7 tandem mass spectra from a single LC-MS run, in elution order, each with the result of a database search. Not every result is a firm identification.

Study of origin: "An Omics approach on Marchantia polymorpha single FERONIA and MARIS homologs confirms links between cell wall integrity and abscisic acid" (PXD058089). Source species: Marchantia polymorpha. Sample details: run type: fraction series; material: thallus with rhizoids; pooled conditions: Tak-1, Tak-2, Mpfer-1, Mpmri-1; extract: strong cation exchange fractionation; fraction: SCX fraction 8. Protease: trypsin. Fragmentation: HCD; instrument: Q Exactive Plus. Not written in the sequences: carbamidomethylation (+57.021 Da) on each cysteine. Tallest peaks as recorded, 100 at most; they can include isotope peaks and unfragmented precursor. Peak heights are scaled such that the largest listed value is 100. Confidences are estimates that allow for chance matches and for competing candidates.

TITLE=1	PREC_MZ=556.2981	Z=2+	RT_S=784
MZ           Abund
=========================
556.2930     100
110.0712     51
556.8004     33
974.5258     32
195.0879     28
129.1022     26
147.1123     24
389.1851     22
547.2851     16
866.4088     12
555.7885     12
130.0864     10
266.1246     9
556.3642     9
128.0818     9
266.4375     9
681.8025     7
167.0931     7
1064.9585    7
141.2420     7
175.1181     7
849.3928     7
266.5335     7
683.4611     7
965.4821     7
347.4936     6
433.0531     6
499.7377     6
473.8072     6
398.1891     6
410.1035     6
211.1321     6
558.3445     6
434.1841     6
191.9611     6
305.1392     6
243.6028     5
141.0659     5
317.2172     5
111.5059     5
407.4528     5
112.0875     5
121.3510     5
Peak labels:
110.0712,immonium H
129.1022,y1-H2O
130.0864,y1-NH3
147.1123,y1
167.0931,a2
195.0879,b2
266.1246,b3
305.1392,b7++
317.2172,y3
389.1851,b9-H2O++
398.1891,b9++
547.2851,parent-H2O++
556.2930,parent++
866.4088,b10
965.4821,b11
974.5258,y11
Match: HGAANASVSAVK
How sure: medium, 80%
Other possibilities: another sequence or form, very low, 20%

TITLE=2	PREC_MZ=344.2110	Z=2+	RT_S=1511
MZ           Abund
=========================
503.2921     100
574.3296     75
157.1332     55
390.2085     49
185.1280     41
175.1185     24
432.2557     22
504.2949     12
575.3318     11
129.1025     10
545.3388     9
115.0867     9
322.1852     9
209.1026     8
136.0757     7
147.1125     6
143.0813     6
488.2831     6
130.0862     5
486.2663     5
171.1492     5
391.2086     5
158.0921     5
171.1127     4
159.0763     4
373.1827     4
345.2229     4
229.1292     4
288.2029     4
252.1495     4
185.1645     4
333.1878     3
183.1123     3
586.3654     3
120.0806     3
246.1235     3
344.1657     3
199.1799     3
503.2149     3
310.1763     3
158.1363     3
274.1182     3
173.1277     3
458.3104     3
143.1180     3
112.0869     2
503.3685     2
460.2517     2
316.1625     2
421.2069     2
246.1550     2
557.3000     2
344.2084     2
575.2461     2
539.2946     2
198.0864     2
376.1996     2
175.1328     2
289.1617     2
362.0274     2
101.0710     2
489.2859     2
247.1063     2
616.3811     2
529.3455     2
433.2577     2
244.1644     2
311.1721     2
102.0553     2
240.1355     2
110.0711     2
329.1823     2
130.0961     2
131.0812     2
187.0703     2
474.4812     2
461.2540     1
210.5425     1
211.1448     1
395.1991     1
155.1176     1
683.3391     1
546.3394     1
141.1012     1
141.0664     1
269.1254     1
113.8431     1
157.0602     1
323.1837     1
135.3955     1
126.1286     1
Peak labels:
112.0869,immonium R-NH3
131.0812,internal-SA-CO
141.0664,internal-SA-H2O
143.1180,internal-LG-CO
157.1332,a2
158.0921,y1-NH3
158.1363,a2 M+1
159.0763,internal-SA
171.1127,internal-LG
175.1185,y1
185.1280,b2
229.1292,y2-NH3
246.1550,y2
252.1495,y5++
316.1625,y3-NH3
329.1823,internal-ALGS
333.1878,y3
344.2084,parent++
373.1827,y4-NH3
390.2085,y4
391.2086,y4 M+1
486.2663,y5-NH3
503.2921,y5
504.2949,y5 M+1
557.3000,y6-NH3
574.3296,y6
575.3318,y6 M+1
Match: IALGSAR
How sure: medium, 65%
Other possibilities: IAIGSAR, very low, 30%

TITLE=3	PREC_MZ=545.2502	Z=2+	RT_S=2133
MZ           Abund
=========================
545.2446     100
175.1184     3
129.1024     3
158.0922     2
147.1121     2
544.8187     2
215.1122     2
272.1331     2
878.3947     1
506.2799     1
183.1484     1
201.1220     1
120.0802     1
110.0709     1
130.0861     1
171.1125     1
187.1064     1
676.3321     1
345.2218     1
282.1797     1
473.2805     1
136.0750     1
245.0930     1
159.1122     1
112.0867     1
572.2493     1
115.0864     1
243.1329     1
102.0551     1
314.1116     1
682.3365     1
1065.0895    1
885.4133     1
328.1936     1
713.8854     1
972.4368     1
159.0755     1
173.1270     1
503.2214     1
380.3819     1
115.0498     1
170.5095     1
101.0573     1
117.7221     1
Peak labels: no assignments
Match: no peptide assigned

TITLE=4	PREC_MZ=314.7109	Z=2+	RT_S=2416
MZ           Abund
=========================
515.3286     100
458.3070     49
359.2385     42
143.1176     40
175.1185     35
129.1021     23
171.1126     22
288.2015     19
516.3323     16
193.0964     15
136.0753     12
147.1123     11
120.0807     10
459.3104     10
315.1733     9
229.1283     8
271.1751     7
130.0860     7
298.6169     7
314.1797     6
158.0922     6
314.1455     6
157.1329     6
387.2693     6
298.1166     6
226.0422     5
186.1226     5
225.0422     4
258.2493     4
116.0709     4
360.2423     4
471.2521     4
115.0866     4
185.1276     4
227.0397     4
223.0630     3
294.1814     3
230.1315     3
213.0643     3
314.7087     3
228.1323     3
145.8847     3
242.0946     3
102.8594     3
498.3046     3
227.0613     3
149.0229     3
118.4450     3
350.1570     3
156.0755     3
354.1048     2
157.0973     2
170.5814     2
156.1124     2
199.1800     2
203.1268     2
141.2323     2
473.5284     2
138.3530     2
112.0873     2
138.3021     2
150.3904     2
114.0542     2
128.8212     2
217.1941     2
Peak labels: no assignments
Match: not identified

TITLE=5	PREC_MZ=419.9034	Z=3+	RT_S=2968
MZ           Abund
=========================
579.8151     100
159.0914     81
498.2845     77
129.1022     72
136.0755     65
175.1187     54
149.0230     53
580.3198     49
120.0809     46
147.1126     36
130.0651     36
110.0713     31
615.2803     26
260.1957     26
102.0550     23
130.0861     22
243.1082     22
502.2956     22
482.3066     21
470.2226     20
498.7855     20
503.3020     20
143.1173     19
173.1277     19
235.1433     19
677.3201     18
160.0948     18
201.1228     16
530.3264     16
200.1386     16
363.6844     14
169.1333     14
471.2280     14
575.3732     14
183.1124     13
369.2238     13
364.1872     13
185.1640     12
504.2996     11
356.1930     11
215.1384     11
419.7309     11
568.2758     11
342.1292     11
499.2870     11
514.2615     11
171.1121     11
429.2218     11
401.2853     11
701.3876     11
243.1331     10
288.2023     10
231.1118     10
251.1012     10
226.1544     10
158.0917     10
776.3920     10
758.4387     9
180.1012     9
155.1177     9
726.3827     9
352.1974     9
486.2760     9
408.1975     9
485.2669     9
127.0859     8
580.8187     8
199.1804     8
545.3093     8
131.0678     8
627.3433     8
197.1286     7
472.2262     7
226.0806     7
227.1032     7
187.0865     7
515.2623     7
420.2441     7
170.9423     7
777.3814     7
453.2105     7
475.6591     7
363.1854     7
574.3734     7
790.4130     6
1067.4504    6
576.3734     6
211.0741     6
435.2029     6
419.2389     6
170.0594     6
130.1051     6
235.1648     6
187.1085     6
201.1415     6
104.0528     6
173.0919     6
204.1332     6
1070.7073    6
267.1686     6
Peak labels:
102.0550,immonium E
136.0755,immonium Y
158.0917,y1-NH3
175.1187,y1
235.1433,a2
352.1974,y3-NH3
369.2238,y3
482.3066,y4
498.2845,y8++
498.7855,y8++ M+1
499.2870,y8++ M+2
514.2615,internal-LRED
515.2623,internal-LRED M+1
579.8151,y9++
580.3198,y9++ M+1
580.8187,y9++ M+2
726.3827,y6
776.3920,b6
Match: VYLREDLPPR
How sure: high, 98%
Molecular formula: C57H92N16O16
Precursor error: +0.5 ppm
Intensity explained: 31%
Stretches of unproven order: L3-R4, E5-D6

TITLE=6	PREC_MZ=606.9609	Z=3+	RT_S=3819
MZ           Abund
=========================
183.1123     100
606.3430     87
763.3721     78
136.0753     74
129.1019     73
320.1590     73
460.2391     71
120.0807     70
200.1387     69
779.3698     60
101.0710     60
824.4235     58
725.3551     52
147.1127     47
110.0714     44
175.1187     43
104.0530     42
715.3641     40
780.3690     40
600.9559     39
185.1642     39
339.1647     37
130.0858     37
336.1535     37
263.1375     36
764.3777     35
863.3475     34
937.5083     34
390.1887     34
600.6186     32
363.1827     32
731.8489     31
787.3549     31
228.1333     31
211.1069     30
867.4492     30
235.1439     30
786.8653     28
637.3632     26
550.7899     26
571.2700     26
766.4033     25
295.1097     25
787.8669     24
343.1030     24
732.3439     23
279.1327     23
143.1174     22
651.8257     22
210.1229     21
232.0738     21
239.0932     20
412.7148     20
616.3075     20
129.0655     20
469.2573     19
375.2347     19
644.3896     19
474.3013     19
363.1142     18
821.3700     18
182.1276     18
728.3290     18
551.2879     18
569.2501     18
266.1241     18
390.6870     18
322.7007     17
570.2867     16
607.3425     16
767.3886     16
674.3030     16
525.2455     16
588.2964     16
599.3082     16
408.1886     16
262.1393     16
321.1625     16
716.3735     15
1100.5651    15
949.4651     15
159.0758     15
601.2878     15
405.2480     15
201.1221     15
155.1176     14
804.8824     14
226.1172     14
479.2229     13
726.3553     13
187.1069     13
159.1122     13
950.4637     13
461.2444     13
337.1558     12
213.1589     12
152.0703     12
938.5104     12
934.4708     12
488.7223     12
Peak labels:
101.0710,immonium Q
104.0530,immonium M
120.0807,immonium F
136.0753,immonium Y
159.0758,b2
175.1187,y1
375.2347,y3
474.3013,y4
600.9559,parent-H2O+++
601.2878,parent-H2O+++ M+1
637.3632,y5
674.3030,b7
766.4033,y6
821.3700,b8
867.4492,y7
Match: TGSDKGQFMTEYVVTR
How sure: high, 98%
Molecular formula: C78H123N21O27S
Precursor error: -0.5 ppm
Intensity explained: 18%
Stretches of unproven order: T1-G2, S3-Q7, V14-T15
Further peaks fit a co-eluting peptide: QVQCAM(+15.99)FIVHQPTDK, 3+, precursor 606.63. Ions: y1 147.1127, b2 228.1333, y2 262.1393, y3 363.1827, y4 460.2391, y5 588.2964, y6 725.3551, y7 824.4235, y8 937.5083

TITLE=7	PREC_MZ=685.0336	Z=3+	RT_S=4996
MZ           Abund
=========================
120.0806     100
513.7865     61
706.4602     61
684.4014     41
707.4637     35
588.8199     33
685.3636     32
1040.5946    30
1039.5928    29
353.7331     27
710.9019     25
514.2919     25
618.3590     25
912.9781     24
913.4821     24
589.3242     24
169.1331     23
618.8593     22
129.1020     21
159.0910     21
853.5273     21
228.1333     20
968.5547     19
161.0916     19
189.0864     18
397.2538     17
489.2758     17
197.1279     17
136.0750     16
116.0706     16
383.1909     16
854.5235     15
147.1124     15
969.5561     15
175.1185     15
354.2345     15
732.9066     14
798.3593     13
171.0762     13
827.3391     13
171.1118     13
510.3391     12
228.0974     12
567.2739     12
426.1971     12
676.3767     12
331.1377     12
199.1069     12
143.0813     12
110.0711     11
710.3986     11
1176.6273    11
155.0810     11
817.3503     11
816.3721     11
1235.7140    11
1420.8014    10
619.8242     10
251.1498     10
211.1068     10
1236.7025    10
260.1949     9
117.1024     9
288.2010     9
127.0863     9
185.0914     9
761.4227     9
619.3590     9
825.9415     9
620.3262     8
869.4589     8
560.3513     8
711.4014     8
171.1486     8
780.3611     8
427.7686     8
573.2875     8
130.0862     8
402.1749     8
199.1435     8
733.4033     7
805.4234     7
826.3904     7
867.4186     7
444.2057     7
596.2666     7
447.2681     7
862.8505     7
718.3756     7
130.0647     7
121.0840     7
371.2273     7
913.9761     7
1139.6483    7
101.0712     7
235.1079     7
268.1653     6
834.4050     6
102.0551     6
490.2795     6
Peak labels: no assignments
Match: no reliable match